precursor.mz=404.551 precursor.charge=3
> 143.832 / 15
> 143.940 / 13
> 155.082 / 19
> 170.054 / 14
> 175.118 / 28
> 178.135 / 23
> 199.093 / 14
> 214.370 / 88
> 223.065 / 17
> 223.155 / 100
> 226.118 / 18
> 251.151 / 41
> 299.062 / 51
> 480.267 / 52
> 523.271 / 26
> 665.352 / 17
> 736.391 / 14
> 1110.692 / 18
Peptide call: HIPGAAGQPHAR (90%)
Calculated monoisotopic mass: 1210.6319 Da | Share of listed intensity explained: 51% | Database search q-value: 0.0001 | Source protein: Haloalkane dehalogenase 1 (dhmA1, P9WMS3) | Organism: Mycobacterium tuberculosis
Assigned peaks:
ion	m/z
int. PG	155.082
y1+	175.118
a2+	223.155
int. QP	226.118
b2+	251.151
y4+	480.267
y6+	665.352
y7+	736.391

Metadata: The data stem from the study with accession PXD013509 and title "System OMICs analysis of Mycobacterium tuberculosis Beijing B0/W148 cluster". The specimen is from Mycobacterium tuberculosis. The sample was digested using trypsin. Data acquired on Q Exactive.